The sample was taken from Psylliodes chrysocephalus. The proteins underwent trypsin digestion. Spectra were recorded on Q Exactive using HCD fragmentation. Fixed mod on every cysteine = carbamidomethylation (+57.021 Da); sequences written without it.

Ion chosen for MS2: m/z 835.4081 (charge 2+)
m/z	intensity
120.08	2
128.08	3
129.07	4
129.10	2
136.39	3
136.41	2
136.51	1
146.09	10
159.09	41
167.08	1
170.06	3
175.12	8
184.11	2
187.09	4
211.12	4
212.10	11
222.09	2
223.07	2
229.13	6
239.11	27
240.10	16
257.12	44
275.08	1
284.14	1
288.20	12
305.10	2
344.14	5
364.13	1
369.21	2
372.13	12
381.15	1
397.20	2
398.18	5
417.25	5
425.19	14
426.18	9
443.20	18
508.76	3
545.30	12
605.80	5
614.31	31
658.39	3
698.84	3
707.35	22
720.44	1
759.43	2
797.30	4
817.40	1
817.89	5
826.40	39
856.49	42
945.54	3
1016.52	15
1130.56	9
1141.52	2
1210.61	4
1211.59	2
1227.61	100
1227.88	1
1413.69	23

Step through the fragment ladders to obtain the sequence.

A neutral mass of 1668.802 Da follows from the precursor at m/z 835.4081 with charge 2+.

Stepping through the y ions from the C-terminus, beginning from water plus a proton (19.018):
y1 175.12: +156.10 = R
y2 288.20: +113.08 = L/I
y3 417.25: +129.05 = E
y4 545.30: +128.05 = Q
y5 658.39: +113.09 = L/I
y6 759.43: +101.04 = T
y7 856.49: +97.06 = P
y8 1016.52: +160.03 = C(+57.02)
y9 1130.56: +114.04 = N
y10 1227.61: +97.05 = P
y11 1413.69: +186.08 = W
From the last y ion up to MH+: 256.12 = tentatively Q + Q

b series read N-terminus first; origin at a proton (1.007):
b2 257.12: +256.11 = tentatively Q + Q
b3 443.20: +186.08 = W

Sequence with mass gaps: (256.11 Da)WPNCPTLQELR. Read L as L or I.

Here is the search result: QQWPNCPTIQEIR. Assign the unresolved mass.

256.11 Da is QQ, whose residues add up to 256.117.
Its calculated mass is 1668.804 Da, and the precursor gives 1668.802.

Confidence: secure, 99%
Fragment assignments:
* 159.09 = immonium W
* 175.12 = y1
* 184.11 = internal PN-CO
* 212.10 = internal PN
* 229.13 = a2
* 239.11 = b2-H2O
* 240.10 = b2-NH3
* 257.12 = b2
* 275.08 = internal NC
* 284.14 = internal WP
* 288.20 = y2
* 372.13 = internal PNC
* 398.18 = internal WPN
* 417.25 = y3
* 425.19 = b3-H2O
* 426.18 = b3-NH3
* 443.20 = b3
* 508.76 = y8++
* 545.30 = y4
* 605.80 = y10-NH3++
* 614.31 = y10++
* 658.39 = y5
* 698.84 = y11-NH3++
* 707.35 = y11++
* 759.43 = y6
* 797.30 = b6-NH3
* 826.40 = precursor-H2O++
* 856.49 = y7
* 1016.52 = y8
* 1130.56 = y9
* 1227.61 = y10
* 1413.69 = y11